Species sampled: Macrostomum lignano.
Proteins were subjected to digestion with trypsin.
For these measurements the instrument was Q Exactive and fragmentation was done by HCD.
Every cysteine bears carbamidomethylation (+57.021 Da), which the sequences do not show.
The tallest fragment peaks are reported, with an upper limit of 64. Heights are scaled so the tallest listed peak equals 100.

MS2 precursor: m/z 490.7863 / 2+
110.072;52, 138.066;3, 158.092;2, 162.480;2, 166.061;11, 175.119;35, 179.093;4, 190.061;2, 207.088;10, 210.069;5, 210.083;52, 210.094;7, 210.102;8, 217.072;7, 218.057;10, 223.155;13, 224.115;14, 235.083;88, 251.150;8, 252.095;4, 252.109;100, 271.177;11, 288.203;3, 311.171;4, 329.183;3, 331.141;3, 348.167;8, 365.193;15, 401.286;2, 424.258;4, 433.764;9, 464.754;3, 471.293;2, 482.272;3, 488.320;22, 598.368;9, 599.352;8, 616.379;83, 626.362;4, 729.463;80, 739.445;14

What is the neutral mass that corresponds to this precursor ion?
The expression (m/z − 1.00728) × 2 evaluates to 979.558 Da.

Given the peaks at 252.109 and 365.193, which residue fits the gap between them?
Observed 113.084, residue mass 113.084, matched to leucine or isoleucine (L/I).

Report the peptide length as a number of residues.
8 amino acid residues.

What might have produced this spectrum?
NHIQSIIR
Confidence: high

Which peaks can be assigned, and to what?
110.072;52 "immonium H", 138.066;3 "none", 158.092;2 "y_1-NH3", 162.480;2 "none", 166.061;11 "none", 175.119;35 "y_1", 179.093;4 "none", 190.061;2 "none", 207.088;10 "none", 210.069;5 "none", 210.083;52 "none", 210.094;7 "none", 210.102;8 "none", 217.072;7 "none", 218.057;10 "none", 223.155;13 "int(HI-CO)", 224.115;14 "a_2", 235.083;88 "b_2-NH3", 251.150;8 "int(HI)", 252.095;4 "none", 252.109;100 "b_2", 271.177;11 "y_2-NH3", 288.203;3 "y_2", 311.171;4 "int(IQS-H2O)", 329.183;3 "int(IQS)", 331.141;3 "none", 348.167;8 "b_3-NH3", 365.193;15 "b_3", 401.286;2 "y_3", 424.258;4 "none", 433.764;9 "y_7^2+", 464.754;3 "none", 471.293;2 "y_4-NH3", 482.272;3 "precursor-NH3^2+", 488.320;22 "y_4", 598.368;9 "y_5-H2O", 599.352;8 "y_5-NH3", 616.379;83 "y_5", 626.362;4 "none", 729.463;80 "y_6", 739.445;14 "none"

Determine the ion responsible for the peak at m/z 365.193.
The peak at m/z 365.193 is b_3: the first 3 residues (NHI), charge 1+.

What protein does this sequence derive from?
VWFA domain-containing protein (A0A1I8J3N9), residues 10 to 17; it is shared, with other genes numbering 9.

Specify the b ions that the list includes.
b2 and b3.